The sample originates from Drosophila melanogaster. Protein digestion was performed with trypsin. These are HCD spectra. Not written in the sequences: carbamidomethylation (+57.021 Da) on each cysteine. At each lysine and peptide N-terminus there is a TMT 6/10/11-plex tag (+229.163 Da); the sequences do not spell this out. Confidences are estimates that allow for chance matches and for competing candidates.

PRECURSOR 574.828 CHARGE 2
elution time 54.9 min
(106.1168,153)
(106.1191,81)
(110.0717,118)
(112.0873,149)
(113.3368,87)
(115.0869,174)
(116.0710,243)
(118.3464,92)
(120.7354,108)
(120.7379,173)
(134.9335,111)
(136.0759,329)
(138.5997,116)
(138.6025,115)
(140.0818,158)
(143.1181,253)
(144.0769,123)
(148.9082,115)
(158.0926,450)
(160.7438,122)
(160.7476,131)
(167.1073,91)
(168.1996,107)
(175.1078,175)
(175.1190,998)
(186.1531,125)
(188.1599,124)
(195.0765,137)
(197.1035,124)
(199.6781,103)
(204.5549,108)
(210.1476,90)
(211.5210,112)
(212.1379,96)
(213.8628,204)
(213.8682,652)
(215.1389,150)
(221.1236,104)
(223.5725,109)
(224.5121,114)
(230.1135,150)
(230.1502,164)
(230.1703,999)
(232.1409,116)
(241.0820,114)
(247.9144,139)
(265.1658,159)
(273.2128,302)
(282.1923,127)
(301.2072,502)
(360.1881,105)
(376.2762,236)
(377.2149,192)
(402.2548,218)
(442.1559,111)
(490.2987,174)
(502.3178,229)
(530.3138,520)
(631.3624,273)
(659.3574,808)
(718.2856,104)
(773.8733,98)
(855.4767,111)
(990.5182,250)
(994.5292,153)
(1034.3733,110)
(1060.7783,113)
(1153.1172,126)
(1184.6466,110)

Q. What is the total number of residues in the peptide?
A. It contains 8 residues.

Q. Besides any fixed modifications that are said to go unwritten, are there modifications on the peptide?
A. The answer is no.

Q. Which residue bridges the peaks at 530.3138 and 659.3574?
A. The difference is 129.0436, which corresponds to glutamate (E), residue mass 129.0426.

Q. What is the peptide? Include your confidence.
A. ATQELTTR (near certain)

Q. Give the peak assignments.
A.
ion	m/z
y1	175.1190
y3	377.2149
y4	490.2987
b1	301.2072
b2	402.2548
b3	530.3138
b4	659.3574
y1-NH3	158.0926
y3-NH3	360.1881
b6-H2O	855.4767
a1	273.2128
a3	502.3178
a4	631.3624
imm R-NH3	112.0873
whole tag	230.1703

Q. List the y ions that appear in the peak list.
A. y1, y3 and y4.

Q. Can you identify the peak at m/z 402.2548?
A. The identity of the m/z 402.2548 peak is b2: the first 2 residues (AT), charge 1+.

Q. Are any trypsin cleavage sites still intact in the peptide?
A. It has none.

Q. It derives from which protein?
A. GCS light chain (Gclm, Q9VCW6), residues 66 to 73.